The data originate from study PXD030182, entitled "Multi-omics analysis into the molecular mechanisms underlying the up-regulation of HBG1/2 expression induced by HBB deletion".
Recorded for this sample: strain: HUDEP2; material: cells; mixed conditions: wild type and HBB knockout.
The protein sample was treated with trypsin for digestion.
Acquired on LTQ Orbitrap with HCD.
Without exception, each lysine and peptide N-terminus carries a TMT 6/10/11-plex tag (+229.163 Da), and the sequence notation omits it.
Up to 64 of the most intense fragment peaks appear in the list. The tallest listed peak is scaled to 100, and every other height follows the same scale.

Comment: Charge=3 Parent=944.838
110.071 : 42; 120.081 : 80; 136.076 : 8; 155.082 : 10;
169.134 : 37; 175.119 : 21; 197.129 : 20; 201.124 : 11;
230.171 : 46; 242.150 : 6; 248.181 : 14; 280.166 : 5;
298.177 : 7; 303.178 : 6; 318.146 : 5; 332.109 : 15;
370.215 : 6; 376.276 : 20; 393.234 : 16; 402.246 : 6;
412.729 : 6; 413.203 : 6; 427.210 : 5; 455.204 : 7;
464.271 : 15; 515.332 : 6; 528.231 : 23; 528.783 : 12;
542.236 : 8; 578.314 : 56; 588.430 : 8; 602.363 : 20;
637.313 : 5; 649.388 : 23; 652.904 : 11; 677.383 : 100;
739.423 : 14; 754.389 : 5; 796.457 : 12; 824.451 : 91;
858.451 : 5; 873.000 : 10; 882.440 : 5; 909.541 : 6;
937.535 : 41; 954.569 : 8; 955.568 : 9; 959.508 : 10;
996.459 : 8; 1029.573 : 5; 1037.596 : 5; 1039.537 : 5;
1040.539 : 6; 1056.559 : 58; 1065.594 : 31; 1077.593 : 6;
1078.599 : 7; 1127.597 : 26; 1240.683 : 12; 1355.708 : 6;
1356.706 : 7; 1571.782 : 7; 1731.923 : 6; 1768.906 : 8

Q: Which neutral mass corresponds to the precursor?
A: 2831.492 Da, where the mass equals 3 times (m/z − 1.00728).

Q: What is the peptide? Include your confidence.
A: YANVFLQPVTDDIAPGYHSIVQR (prob. 99%)

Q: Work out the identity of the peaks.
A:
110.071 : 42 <imm(H)>; 120.081 : 80 <imm(F)>; 136.076 : 8 <imm(Y)>; 155.082 : 10 <int(PG)>;
169.134 : 37 <int(PV-CO)>; 175.119 : 21 <y1>; 197.129 : 20 <int(PV)>; 201.124 : 11 <int(VT)>;
230.171 : 46 <intact tag>; 242.150 : 6 <int(LQ)>; 248.181 : 14 <unassigned>; 280.166 : 5 <int(PVT-H2O)>;
298.177 : 7 <int(PVT)>; 303.178 : 6 <y2>; 318.146 : 5 <int(PGY)>; 332.109 : 15 <int(TDD)>;
370.215 : 6 <y6 2+>; 376.276 : 20 <unassigned>; 393.234 : 16 <b1>; 402.246 : 6 <y3>;
412.729 : 6 <unassigned>; 413.203 : 6 <int(PVTD)>; 427.210 : 5 <unassigned>; 455.204 : 7 <int(PGYH)>;
464.271 : 15 <b2>; 515.332 : 6 <y4>; 528.231 : 23 <int(PVTDD)>; 528.783 : 12 <y9 2+>;
542.236 : 8 <int(PGYHS)>; 578.314 : 56 <b3>; 588.430 : 8 <unassigned>; 602.363 : 20 <y5>;
637.313 : 5 <unassigned>; 649.388 : 23 <a4>; 652.904 : 11 <unassigned>; 677.383 : 100 <b4>;
739.423 : 14 <y6>; 754.389 : 5 <unassigned>; 796.457 : 12 <a5>; 824.451 : 91 <b5>;
858.451 : 5 <unassigned>; 873.000 : 10 <unassigned>; 882.440 : 5 <unassigned>; 909.541 : 6 <a6>;
937.535 : 41 <b6>; 954.569 : 8 <unassigned>; 955.568 : 9 <unassigned>; 959.508 : 10 <y8>;
996.459 : 8 <unassigned>; 1029.573 : 5 <unassigned>; 1037.596 : 5 <a7>; 1039.537 : 5 <y9-NH3>;
1040.539 : 6 <y9-NH3 13C>; 1056.559 : 58 <y9>; 1065.594 : 31 <b7>; 1077.593 : 6 <unassigned>;
1078.599 : 7 <unassigned>; 1127.597 : 26 <y10>; 1240.683 : 12 <y11>; 1355.708 : 6 <y12>;
1356.706 : 7 <y12 13C>; 1571.782 : 7 <y14>; 1731.923 : 6 <unassigned>; 1768.906 : 8 <unassigned>

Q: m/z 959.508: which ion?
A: m/z 959.508 corresponds to y8, i.e. the last 8 residues (GYHSIVQR), charge 1+.

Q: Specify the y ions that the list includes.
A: y1, y2, y3, y4, y5, y6, y8, y9, y10, y11, y12 and y14.